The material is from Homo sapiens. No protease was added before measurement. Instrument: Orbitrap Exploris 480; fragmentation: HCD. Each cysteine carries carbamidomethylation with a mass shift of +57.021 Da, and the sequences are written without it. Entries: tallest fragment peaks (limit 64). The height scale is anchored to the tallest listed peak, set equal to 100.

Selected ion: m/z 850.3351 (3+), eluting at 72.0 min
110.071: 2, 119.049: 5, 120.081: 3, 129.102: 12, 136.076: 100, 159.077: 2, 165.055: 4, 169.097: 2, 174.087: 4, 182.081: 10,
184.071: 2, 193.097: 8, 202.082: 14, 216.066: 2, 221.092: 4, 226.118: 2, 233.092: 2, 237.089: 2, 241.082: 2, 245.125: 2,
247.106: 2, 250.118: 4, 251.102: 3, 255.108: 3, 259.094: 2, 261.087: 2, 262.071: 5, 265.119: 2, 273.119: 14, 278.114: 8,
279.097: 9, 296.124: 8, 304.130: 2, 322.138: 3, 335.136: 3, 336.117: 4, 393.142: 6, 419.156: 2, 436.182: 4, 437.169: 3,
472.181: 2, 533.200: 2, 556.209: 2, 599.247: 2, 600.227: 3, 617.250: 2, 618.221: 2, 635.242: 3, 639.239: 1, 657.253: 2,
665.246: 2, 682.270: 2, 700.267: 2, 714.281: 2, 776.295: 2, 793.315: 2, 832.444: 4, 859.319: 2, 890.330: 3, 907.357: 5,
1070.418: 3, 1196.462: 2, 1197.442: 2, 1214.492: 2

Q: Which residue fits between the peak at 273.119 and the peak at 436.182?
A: The gap amounts to 163.063; the matching residue is tyrosine (Y) at residue mass 163.063.

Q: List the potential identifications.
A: NSAYGGDQNYSGYGGYDYTGYNY
Match probability: 0.99

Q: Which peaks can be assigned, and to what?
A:
136.076 → immonium Y
159.077 → SA internal
174.087 → a2
182.081 → y1
184.071 → b2-H2O
193.097 → YG-CO internal
202.082 → b2
221.092 → YG internal
233.092 → YS-H2O internal
245.125 → a3
247.106 → YT-H2O internal
251.102 → YS internal
255.108 → b3-H2O
265.119 → YT internal
273.119 → b3
278.114 → y2-H2O
279.097 → y2-NH3
296.124 → y2
304.130 → SAY-H2O internal
322.138 → SAY internal
335.136 → GYN internal
336.117 → GYD internal
393.142 → YGGD internal
419.156 → b4-NH3
436.182 → b4
437.169 → DYTG internal
533.200 → b6-NH3
599.247 → y5-H2O
600.227 → y5-NH3
617.250 → y5
665.246 → b7
776.295 → b8-NH3
793.315 → b8
890.330 → b9-NH3
907.357 → b9
1070.418 → b10
1196.462 → b12-H2O
1197.442 → b12-NH3

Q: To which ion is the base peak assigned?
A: m/z 136.076 = immonium Y; the immonium ion of tyrosine.

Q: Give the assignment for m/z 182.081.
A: m/z 182.081 represents y1, namely the last residue (Y), charge 1+.

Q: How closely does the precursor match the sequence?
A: Error in ppm: +4.2 (calculated m/z 850.3315).

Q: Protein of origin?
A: Heterogeneous nuclear ribonucleoprotein D-like (HNRNPDL, O14979), residues 362 to 384.